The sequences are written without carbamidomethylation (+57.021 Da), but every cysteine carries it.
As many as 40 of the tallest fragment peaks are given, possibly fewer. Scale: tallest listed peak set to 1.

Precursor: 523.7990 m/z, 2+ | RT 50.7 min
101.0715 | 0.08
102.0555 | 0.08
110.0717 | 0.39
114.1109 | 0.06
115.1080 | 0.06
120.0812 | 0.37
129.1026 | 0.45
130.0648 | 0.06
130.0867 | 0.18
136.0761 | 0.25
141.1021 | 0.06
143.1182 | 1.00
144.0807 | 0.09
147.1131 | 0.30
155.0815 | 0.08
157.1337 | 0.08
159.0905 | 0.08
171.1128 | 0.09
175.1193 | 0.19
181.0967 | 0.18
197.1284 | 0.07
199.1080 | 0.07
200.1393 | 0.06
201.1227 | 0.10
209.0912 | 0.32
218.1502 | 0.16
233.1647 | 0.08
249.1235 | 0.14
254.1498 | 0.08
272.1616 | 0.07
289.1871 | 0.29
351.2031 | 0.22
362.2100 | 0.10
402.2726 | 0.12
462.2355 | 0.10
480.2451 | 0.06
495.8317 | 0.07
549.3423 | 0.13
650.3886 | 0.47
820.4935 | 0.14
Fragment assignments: 143.1182 is int. GI-CO, 650.3886 is y6, 129.1026 is y1-H2O, 120.0812 is imm. F, 209.0912 is b2-H2O, 147.1131 is y1, 289.1871 is y3, 130.0867 is y1-NH3, 218.1502 is y2, 820.4935 is y8, 249.1235 is int. TF, 549.3423 is y5, 402.2726 is y4, 362.2100 is int. ITF, 201.1227 is y2-NH3, 171.1128 is int. GI, 102.0555 is a1, 155.0815 is int. PG, 199.1080 is a2, 272.1616 is y3-NH3, 200.1393 is y2-H2O, 480.2451 is b5-H2O
Proposed sequence: Q[Deamidated]PGITFIAAK, firm, 99%
Mods: deamidation on Q1
Calculated monoisotopic mass: 1045.5808 Da
Mass error: +2.5 ppm
Share of listed intensity explained: 69%
Backbone bonds with an ion: 7 of 9
From protein: Cathepsin D (CTSD, P07339)
Residues: 185-194
Protein's organism: Homo sapiens
Observed mass: 1045.583 Da
Residues whose order the peaks leave open: Q1-P2, G3-I4

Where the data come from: Source organism: Homo sapiens. Sample conditions: material: liver tissue; method: LC-MS/MS, Q Exactive HF. The enzyme used for digestion was trypsin. Fragmentation mode: HCD.